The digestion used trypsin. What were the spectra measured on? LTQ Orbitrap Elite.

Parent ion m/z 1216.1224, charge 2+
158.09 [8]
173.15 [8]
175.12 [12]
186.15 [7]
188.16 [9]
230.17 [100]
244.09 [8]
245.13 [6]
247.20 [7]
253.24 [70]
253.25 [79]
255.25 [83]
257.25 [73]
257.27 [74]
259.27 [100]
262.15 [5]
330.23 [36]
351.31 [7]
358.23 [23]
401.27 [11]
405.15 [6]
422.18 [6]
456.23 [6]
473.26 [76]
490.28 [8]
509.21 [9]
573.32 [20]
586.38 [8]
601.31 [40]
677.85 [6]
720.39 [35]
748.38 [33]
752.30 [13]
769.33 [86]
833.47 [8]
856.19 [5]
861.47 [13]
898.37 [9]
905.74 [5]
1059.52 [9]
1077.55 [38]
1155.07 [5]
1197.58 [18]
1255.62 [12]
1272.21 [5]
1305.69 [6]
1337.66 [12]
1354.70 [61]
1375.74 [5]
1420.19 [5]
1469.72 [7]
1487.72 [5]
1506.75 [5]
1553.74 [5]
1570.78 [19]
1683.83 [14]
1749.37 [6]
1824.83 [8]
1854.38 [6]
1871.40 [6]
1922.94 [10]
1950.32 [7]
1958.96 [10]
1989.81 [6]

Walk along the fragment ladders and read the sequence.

The precursor at m/z 1216.1224 with charge 2+ has a neutral mass of 2430.230 Da.

y series, read from the C-terminus, beginning at water plus a proton (19.018):
y1 175.12: +156.10 = R
y2 262.15: +87.03 = S
y3 422.18: +160.03 = C(+57.02)
y4 509.21: +87.03 = S
y6 769.33: +260.12 = perhaps L/I + M(+15.99), or P + Y (order unknown)
y7 898.37: +129.04 = E
y9 1354.70: +456.33 = perhaps K(+229.16) + V (order unknown)
y10 1469.72: +115.02 = D
y11 1570.78: +101.06 = T
Final y -> MH+: 860.46 = a gap that this step does not resolve

b ladder (N-terminus first), start = proton (1.007):
b1 358.23: +357.22 = Q with the terminal +229.16
b2 473.26: +115.03 = D
b3 601.31: +128.05 = Q
b4 748.38: +147.07 = F
b5 861.47: +113.09 = L/I
b7 1077.55: +216.08 = perhaps D + T, or E + S (order unknown)

Sequence with mass gaps: (+229.16)-QDQFLTD[456.33]E[260.12]SC(+57.02)SR. Any L could be I.

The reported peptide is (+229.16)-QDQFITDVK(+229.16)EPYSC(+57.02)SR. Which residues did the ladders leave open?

456.33 = VK(+229.16) (calculated 456.326)
260.12 = PY (calculated 260.116)
Total: 2430.226 Da calculated, 2430.230 Da from the precursor.

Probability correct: 99%
Assignments:
- y1-NH3, 158.09
- y1, 175.12
- tag ion, 230.17
- internal DQ, 244.09
- y2-NH3, 245.13
- y2, 262.15
- a1, 330.23
- b1, 358.23
- y3-NH3, 405.15
- y3, 422.18
- b2-NH3, 456.23
- b2, 473.26
- y4, 509.21
- a3, 573.32
- internal VK(+229.16)E, 586.38
- b3, 601.31
- y9++, 677.85
- a4, 720.39
- b4, 748.38
- y6-NH3, 752.30
- y6, 769.33
- a5, 833.47
- b5, 861.47
- y7, 898.37
- b7, 1077.55
- y9-NH3, 1337.66
- y9, 1354.70
- y10, 1469.72
- y11-NH3, 1553.74
- y11, 1570.78